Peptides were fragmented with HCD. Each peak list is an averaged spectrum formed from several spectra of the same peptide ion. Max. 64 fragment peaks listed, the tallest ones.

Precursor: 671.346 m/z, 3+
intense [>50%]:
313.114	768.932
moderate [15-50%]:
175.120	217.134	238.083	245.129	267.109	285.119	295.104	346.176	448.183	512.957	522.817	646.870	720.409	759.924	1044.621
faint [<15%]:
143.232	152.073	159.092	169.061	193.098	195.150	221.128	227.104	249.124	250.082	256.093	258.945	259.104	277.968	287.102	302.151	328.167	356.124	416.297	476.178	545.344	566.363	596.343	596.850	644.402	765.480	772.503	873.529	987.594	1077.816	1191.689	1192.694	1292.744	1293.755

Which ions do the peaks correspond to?
- y1, 175.120
- y3, 416.297
- y4, 545.344
- y5, 644.402
- y6, 772.503
- y9, 987.594
- y10, 1044.621
- y10++, 522.817
- y11, 1191.689
- y11++, 596.343
- y12, 1292.744
- y12++, 646.870
- y13++, 720.409
- y14++, 768.932
- b2, 169.061
- b3, 256.093
- b4, 313.114
- b5, 476.178
- y14-H2O++, 759.924
- b3-H2O, 238.083
- b4-H2O, 295.104
- a4, 285.119
- a5, 448.183
- int PF-CO, 217.134
- int FT-CO, 221.128
- int PF, 245.129
- int FT, 249.124
- int PFT-H2O, 328.167
- int PFT, 346.176
- y11++ 13C, 596.850
- y11 13C, 1192.694

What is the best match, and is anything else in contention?
Q(pyro)GSGYPFTFGGGTKVEIKR
Certainty: near certain, 99%